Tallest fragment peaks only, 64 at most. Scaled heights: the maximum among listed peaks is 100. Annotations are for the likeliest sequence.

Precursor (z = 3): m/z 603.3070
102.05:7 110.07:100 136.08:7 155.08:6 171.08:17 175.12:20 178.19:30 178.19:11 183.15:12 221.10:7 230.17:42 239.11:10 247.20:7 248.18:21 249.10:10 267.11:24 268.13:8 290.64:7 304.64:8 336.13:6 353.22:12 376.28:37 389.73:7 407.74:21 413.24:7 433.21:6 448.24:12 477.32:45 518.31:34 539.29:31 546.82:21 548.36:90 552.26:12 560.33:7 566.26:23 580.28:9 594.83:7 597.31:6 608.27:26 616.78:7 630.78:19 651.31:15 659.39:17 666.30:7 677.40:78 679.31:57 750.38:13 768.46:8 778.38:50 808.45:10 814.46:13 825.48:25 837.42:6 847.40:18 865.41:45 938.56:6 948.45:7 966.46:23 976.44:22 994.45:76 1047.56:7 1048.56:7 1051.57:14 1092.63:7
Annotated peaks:
mz,ion
376.28,y1 +K(tmt)
477.32,y2 +T
548.36,y3 +A
677.40,y4 +E
814.46,y5 +H
407.74,y5^2
448.24,b1 +(tmt)-W(diox)
608.27,b2 +C(cam)
679.31,b3 +A
778.38,b4 +V
865.41,b5 +S
994.45,b6 +E
566.26,b7^2 +H
630.78,b8^2 +E
666.30,b9^2 +A
659.39,y4-H2O
847.40,b5-H2O
976.44,b6-H2O
580.28,a2
651.31,a3
750.38,a4
837.42,a5
966.46,a6
597.31,precursor-H2O^3
239.11,int(EH-CO)
249.10,int(EH-H2O)
267.11,int(EH)
102.05,immonium E
110.07,immonium H
230.17,tag ion
Candidate: (tmt)-W(diox)C(cam)AVSEHEATK(tmt) 90%
Modified residues: a TMT 6/10/11-plex tag on the N-terminus, dioxidation on W1, carbamidomethylation on C2 and a TMT 6/10/11-plex tag on K11 | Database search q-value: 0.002 | Order taken from the database: none

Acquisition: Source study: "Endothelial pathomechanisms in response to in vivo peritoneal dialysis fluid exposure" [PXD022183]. The sample was taken from Homo sapiens. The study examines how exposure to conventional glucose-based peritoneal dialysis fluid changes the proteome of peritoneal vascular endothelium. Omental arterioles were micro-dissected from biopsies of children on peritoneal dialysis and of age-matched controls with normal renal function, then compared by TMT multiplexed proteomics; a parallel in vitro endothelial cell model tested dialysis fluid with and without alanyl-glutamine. Proteins were cut into peptides with trypsin. The spectra come from Q Exactive, and fragmentation was by HCD.